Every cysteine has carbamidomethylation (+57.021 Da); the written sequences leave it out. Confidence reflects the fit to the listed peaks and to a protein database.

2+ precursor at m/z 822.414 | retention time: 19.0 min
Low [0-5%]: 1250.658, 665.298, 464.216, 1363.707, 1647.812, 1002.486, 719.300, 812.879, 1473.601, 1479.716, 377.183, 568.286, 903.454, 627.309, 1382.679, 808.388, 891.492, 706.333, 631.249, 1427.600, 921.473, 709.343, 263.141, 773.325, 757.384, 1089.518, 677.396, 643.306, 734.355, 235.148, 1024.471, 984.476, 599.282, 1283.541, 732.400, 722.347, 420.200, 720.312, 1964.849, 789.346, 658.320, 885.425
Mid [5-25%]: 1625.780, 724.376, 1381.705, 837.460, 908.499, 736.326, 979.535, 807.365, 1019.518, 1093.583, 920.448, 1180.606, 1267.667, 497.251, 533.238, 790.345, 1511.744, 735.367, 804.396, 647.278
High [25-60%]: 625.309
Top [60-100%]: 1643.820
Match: YVNSSNAALVGAGVAHN - almost certain, 99%
Mods: none; Formula: C70H110N22O24; Theoretical neutral mass: 1642.8063 Da; Intensity explained: 75%; Bond coverage: 12 of 16; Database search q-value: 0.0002; Measured neutral mass: 1642.813 Da; Peptide ends: one end was not made by the enzyme; Order taken from the database: Y1-V2, G13-H16
Matched peaks: {"1643.820": "prec", "625.309": "y7", "724.376": "y8", "1381.705": "y15", "837.460": "y9", "908.499": "y10", "736.326": "b7", "979.535": "y11", "807.365": "b8", "1019.518": "b10", "1093.583": "y12", "920.448": "b9", "1180.606": "y13", "497.251": "y5", "533.238": "b5-18", "790.345": "b8-17", "1511.744": "b16", "647.278": "b6-18", "665.298": "b6", "464.216": "b4", "1002.486": "b10-17", "719.300": "b7-17", "377.183": "b3", "568.286": "y6", "263.141": "b2", "235.148": "a2", "789.346": "b8-18"}

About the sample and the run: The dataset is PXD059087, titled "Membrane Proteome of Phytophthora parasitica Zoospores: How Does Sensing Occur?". This sample is of Phytophthora nicotianae origin. Experimental condition: material: zoospore flagella membrane fraction; time: zoospore stage; medium: V8 liquid medium, then 2% water agar for 7 days, zoospores released in water; extract: membrane-enriched (Mem-PER), SDS-PAGE gel band in-gel tryptic digest. Digestion was done with trypsin. Instrument of acquisition: timsTOF Pro.